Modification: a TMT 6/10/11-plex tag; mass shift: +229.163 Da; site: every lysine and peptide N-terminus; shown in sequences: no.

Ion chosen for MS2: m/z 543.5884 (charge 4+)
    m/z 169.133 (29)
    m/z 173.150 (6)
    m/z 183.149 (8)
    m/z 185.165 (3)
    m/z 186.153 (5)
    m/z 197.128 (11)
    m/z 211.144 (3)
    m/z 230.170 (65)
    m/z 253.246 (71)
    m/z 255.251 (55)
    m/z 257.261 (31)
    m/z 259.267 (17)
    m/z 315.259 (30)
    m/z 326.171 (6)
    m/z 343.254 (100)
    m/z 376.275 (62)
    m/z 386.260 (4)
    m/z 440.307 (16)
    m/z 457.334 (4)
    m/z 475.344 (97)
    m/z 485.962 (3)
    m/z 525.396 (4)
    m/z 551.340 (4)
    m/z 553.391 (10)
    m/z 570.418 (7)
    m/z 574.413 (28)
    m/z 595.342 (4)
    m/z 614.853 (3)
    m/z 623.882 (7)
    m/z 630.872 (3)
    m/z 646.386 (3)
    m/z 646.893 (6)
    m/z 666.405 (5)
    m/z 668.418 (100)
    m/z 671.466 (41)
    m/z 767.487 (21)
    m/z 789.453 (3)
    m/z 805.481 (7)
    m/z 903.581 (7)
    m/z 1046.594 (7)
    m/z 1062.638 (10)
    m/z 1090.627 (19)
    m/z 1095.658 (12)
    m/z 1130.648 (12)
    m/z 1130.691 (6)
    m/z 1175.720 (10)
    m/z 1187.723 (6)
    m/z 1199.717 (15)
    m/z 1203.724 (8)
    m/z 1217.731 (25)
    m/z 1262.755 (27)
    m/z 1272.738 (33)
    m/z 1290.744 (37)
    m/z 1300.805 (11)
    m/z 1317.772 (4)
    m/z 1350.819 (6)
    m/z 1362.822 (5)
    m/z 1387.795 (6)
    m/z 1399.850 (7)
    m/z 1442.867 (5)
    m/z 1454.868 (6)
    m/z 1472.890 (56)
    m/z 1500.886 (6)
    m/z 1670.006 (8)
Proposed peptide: no reliable match

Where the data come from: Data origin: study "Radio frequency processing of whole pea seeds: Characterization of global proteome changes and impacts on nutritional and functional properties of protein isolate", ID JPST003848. This sample is of Lathyrus oleraceus subsp. oleraceus origin. Recorded for this sample: material: seed protein isolate. Peptides were generated by digestion with trypsin. Instrument of acquisition: Q Exactive.